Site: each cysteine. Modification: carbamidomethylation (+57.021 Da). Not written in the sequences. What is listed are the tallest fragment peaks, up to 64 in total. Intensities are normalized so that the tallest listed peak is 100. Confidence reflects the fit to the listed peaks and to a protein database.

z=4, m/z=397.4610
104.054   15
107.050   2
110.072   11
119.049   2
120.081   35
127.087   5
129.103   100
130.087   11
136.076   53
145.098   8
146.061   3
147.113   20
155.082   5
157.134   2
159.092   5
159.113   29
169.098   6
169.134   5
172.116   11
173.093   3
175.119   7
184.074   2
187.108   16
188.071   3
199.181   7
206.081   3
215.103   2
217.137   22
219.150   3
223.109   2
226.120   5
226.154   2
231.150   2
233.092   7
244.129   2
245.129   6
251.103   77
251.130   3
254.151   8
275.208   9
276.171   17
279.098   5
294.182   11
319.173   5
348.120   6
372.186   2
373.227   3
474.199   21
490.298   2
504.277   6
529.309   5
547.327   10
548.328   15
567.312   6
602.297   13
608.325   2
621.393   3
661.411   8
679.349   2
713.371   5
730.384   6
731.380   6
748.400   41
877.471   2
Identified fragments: y1 +K = 147.11 | y2 +K = 275.21 | y4 +ND = 504.28 | y6 +PF = 748.40 | b2 +VD = 215.10 | y1-H2O = 129.10 | y1-NH3 = 130.09 | y4-NH3 2+ = 244.13 | y6-H2O = 730.38 | y6-NH3 = 731.38 | a2 = 187.11 | FKP internal = 373.23 | PFND internal = 474.20 | PFNDK internal = 602.30 | immonium F = 120.08 | immonium Y = 136.08
Peptide call: VDYSVFKPFNDKK
How sure: 90%
Elemental formula: C75H111N17O21
Monoisotopic mass: 1585.8140 Da
Precursor error: +0.5 ppm
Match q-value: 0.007
Protein: alpha-amylase (gh13-1, Q7S4K0)
Taxon: Neurospora crassa
Precursor neutral mass: 1585.815 Da
Order taken from the database: V1-D2, Y3-K7, P8-F9, N10-D11

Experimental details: Origin (species): Neurospora crassa. Recorded for this sample: strain: FGSC 2489; genotype: wild type; medium: Vogel's salts, pre-grown on 2% sucrose; treatment: D-xylose; dose: 2 mM; time: 2 minute. Digestion of the proteins employed trypsin. The mass spectrometer used for acquisition was Q Exactive.